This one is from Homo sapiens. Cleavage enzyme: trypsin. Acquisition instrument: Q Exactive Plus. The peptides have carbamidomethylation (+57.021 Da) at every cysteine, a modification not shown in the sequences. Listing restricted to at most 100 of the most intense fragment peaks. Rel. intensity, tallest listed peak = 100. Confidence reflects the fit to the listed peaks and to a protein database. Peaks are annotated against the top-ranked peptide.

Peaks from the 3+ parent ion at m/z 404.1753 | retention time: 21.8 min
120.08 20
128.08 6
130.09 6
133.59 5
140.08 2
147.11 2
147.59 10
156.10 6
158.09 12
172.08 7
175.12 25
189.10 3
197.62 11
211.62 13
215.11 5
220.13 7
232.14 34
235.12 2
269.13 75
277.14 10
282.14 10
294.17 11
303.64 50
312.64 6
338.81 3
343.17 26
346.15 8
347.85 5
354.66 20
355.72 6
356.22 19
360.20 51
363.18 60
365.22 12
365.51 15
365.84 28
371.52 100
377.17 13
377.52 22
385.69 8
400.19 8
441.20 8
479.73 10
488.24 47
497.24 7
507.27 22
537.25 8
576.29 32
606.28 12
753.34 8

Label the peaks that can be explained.
175.12 y1 | 232.14 y2 | 360.20 y3 | 507.27 y4 | 294.17 b2 | 147.59 b2++ | 211.62 b3++ | 537.25 b4 | 269.13 b4++ | 158.09 y1-NH3 | 215.11 y2-NH3 | 343.17 y3-NH3 | 576.29 y5-H3PO4 | 488.24 y8-H3PO4++ | 277.14 b2-NH3 | 606.28 b5-H3PO4 | 303.64 b5-H3PO4++ | 753.34 b6-H3PO4 | 377.17 b6-H3PO4++ | 441.20 b7-H3PO4++ | 371.52 precursor-H3PO4+++ | 400.19 RQD internal | 120.08 imm(F)

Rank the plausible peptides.
HRQDS[Phospho]FQGR
ID confidence: 0.99

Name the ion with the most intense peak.
m/z 371.52 corresponds to precursor-H3PO4+++, i.e. the whole peptide after loss of phosphoric acid.